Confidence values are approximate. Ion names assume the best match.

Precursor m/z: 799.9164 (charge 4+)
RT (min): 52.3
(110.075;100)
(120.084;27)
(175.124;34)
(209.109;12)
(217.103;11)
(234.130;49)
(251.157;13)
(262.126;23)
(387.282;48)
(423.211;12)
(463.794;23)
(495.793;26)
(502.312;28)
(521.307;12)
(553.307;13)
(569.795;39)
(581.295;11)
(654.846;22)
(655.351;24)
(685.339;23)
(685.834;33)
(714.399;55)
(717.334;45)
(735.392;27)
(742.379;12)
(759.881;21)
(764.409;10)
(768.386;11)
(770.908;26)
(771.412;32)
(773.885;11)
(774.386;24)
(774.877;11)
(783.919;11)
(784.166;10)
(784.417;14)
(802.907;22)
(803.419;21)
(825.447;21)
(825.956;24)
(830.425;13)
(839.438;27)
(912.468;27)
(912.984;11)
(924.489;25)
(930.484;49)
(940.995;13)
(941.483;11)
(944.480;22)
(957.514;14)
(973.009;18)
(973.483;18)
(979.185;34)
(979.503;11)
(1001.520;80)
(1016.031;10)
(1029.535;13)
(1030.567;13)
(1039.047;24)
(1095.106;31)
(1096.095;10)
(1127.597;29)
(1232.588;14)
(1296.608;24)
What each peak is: b13 2+ (774.39) | y14-H2O 2+ (759.88) | y17-H2O 2+ (941.48)
Leading candidate: [Acetyl]-HIRRNFTSAGDHIIIDGLHAESPDDLVR (uncertain)
Observed mass: 3195.636 Da

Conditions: Taxon: Homo sapiens. Fragmentation method: HCD.